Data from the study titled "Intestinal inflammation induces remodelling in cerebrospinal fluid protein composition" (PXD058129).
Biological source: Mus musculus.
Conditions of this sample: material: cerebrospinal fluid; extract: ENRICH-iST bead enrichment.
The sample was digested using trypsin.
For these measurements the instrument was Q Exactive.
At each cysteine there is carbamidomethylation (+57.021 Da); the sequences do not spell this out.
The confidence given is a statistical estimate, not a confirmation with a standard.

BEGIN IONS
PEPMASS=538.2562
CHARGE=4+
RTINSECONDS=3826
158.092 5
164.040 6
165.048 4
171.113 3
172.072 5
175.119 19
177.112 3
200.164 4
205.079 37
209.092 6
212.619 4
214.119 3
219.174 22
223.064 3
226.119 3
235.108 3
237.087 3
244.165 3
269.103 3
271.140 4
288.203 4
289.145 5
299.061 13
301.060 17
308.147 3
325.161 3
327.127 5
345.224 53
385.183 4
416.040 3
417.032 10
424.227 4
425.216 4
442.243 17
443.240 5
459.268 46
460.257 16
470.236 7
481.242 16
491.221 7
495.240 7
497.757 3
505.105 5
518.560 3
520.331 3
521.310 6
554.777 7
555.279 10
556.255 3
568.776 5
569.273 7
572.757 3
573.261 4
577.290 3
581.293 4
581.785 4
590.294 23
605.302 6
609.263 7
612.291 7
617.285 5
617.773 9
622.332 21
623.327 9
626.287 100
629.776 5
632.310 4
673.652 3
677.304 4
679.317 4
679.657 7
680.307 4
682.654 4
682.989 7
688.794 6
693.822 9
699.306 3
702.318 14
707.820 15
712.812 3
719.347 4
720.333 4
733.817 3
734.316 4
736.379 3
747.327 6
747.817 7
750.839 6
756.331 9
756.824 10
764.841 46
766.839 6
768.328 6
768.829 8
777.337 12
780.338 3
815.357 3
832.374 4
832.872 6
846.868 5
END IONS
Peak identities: 175.119 y1 +R, 288.203 y2 +L, 345.224 y3 +G, 459.268 y4 +N, 622.332 y5 +Y, 736.379 y6 +N, 777.337 y13(2+), 172.072 b2 +NG, 271.140 b3 +V, 385.183 b4 +N, 158.092 y1-NH3, 442.243 y4-NH3, 605.302 y5-NH3, 719.347 y6-NH3, 768.829 y13-NH3(2+)
Suggested sequence: NGVNVISGPIFDYNYNGLR, carrying a potassium ion in place of a proton (+37.956 Da) at an undetermined site [90%]
Protein: Autotaxin (Enpp2, Q9R1E6) | Location: 728-746